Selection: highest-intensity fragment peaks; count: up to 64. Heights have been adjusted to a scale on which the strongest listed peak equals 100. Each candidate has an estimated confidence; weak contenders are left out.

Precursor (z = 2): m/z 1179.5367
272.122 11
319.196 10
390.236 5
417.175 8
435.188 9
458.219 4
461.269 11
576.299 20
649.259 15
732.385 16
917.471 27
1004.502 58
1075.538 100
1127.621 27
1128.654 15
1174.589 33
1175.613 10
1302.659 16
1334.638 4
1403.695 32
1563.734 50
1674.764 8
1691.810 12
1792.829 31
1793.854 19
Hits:
  EAAYMTQC[+57.0215]TQVASGQGVDAATAK [99%]
Modifications: carbamidomethylation on C8
Elemental formula: C96H156N28O37S2
Monoisotopic mass: 2357.0628 Da
Bond coverage: 16 of 22
Taxon: Pseudomonas putida
Measured neutral mass: 2357.059 Da
Order taken from the database: E1-A3, G14-Q15, G16-V17, T21-K23
Matched peaks:
272.122 11 b3
319.196 10 y3
390.236 5 y4
417.175 8 b4-H2O
435.188 9 b4
458.219 4 ?
461.269 11 y5
576.299 20 y6
649.259 15 b6-H2O
732.385 16 y8
917.471 27 y10
1004.502 58 y11
1075.538 100 y12
1127.621 27 ?
1128.654 15 ?
1174.589 33 y13
1175.613 10 ?
1302.659 16 y14
1334.638 4 ?
1403.695 32 y15
1563.734 50 y16
1674.764 8 y17-NH3
1691.810 12 y17
1792.829 31 y18
1793.854 19 ?

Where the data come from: The biological source of the sample is Pseudomonas putida KT2440. Proteolytic enzyme: trypsin. Instrument = LTQ Orbitrap XL.